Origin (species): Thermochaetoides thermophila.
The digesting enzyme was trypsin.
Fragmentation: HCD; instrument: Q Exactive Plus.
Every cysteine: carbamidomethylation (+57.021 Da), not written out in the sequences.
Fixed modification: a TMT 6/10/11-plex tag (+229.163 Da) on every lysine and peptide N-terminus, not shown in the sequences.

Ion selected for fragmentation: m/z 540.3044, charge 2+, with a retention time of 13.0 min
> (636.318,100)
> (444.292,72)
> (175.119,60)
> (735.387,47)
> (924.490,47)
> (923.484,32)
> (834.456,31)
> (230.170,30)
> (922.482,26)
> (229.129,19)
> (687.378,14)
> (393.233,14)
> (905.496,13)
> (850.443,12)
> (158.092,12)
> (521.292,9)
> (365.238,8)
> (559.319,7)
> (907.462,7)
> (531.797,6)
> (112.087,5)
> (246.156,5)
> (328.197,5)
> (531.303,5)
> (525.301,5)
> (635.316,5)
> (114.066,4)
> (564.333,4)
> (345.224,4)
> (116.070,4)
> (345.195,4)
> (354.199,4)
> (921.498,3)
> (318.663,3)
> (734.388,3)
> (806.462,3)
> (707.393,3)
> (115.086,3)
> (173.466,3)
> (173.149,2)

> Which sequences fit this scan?
YQDVVAR
Estimated probability: 0.99

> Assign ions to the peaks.
112.087 [immonium R-NH3] | 158.092 [y(1)-NH3] | 175.119 [y(1)] | 229.129 [y(2)-NH3] | 230.170 [tag ion] | 246.156 [y(2)] | 328.197 [y(3)-NH3] | 345.224 [y(3)] | 365.238 [a(1)] | 393.233 [b(1)] | 444.292 [y(4)] | 521.292 [b(2)] | 531.303 [prec-H2O++] | 531.797 [prec-NH3++] | 559.319 [y(5)] | 636.318 [b(3)] | 687.378 [y(6)] | 707.393 [a(4)] | 735.387 [b(4)] | 806.462 [a(5)] | 834.456 [b(5)] | 905.496 [b(6)]